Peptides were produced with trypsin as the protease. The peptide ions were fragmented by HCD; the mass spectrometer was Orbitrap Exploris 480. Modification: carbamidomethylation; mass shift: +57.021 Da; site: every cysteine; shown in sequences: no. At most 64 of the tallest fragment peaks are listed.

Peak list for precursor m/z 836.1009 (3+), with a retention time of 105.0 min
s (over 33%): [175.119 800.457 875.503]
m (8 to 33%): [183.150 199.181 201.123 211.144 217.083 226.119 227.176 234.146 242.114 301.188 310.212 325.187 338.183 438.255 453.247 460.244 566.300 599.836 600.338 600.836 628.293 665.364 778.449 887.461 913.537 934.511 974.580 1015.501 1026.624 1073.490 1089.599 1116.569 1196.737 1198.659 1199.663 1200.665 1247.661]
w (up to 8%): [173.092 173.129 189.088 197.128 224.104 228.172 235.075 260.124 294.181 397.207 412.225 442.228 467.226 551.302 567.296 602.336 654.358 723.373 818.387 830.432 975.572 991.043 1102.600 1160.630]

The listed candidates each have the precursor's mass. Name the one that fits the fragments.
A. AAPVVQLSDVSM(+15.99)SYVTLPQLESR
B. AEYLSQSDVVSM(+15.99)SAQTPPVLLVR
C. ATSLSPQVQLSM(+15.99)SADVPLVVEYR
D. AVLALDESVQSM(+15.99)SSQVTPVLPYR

Select C (ATSLSPQVQLSM(+15.99)SADVPLVVEYR).

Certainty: near certain
Peaks accounted for: y1 = 175.119, y2 = 338.183, y3 = 467.226, y4 = 566.300, y5 = 665.364, y6 = 778.449, y7 = 875.503, y7++ = 438.255, y8 = 974.580, y9 = 1089.599, y10 = 1160.630, y11 = 1247.661, b2 = 173.092, b3 = 260.124, b5 = 460.244, b3-H2O = 242.114, b5-H2O = 442.228, prec-NH3+++ = 830.432, int. VPL = 310.212, int. PQV = 325.187, int. PQVQ = 453.247